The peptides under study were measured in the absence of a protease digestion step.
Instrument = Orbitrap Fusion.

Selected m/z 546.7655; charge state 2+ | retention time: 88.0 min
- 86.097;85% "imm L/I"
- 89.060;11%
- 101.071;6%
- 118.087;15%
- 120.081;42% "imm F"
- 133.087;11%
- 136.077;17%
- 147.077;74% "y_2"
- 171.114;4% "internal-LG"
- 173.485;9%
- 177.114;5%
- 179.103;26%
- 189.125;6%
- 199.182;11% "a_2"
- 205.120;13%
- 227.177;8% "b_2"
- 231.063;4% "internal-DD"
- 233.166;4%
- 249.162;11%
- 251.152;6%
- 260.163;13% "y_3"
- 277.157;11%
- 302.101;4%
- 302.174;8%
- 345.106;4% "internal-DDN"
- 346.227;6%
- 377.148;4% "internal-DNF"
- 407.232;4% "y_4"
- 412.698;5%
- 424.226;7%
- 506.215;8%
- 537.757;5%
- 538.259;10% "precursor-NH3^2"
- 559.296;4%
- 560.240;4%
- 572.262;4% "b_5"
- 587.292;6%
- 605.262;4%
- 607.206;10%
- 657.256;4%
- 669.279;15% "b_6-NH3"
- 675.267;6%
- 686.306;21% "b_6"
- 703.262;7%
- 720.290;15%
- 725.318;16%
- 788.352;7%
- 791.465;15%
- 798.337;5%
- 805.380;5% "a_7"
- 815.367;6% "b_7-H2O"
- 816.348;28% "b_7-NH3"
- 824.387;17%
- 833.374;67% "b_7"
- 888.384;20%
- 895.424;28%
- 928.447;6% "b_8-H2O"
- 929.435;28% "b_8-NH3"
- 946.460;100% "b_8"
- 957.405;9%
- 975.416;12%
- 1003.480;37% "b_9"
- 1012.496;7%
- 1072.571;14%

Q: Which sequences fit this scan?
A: ILDDDNFLGA, probability 99%
Another precursor seems to contribute: YLFYDGESV/2 at m/z 546.75, with y_1 (118.087); y_2 (205.120); b_2 (277.157); b_3 (424.226); y_5 (506.215); b_4 (587.292); b_7 (888.384); b_8 (975.416)